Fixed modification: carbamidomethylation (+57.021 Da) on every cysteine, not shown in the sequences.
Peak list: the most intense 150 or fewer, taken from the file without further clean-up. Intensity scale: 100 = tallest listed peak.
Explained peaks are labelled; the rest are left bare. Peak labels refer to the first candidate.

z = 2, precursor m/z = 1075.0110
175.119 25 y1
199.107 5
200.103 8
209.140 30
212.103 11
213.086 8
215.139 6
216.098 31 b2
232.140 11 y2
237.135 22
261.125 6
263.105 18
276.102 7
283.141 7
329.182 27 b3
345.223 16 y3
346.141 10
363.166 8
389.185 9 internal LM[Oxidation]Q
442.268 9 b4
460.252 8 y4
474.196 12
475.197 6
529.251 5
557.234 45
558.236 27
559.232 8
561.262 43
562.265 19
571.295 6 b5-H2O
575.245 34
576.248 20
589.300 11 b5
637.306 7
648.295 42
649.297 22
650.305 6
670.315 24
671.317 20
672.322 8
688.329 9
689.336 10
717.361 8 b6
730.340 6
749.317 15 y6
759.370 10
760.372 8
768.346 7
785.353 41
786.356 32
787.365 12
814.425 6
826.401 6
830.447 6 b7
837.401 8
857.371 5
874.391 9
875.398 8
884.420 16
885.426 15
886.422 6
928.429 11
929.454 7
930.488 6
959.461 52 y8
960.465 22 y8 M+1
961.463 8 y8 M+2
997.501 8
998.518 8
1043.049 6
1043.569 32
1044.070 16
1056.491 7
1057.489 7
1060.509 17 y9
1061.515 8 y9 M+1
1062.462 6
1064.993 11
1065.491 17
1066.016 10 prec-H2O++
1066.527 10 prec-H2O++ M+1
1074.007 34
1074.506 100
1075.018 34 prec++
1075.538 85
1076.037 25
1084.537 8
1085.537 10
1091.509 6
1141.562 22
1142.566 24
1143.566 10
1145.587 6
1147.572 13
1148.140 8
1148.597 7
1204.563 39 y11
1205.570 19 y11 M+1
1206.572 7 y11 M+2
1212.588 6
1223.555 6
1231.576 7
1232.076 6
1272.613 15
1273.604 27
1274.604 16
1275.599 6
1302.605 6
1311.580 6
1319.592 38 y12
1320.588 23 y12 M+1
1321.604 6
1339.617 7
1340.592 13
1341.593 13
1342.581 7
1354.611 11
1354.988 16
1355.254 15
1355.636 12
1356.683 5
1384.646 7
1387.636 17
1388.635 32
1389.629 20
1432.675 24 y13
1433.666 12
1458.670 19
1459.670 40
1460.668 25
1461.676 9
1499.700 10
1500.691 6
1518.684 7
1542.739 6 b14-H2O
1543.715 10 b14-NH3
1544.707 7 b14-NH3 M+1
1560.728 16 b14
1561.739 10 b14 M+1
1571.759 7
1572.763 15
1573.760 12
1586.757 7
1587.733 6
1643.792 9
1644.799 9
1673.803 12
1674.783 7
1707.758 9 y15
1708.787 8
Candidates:
1) TNILM[Oxidation]QLDGSTPICEDIGR - 0.90
PTMs: oxidation on M5
Theoretical neutral mass: 2148.0191 Da
Measured neutral mass: 2148.007 Da
Order not fixed by the main ion series: T1-N2, G9-S10, P12-I13

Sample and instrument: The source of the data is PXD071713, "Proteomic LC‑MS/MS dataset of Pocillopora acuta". The sample derives from Pocillopora acuta. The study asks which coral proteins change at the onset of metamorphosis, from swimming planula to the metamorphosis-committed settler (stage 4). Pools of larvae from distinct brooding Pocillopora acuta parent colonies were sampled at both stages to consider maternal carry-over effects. The sample: material: whole larvae (pool of 10); time: stage 4 settler. Cleaved with trypsin. Instrument and fragmentation method: Q Exactive HF, HCD.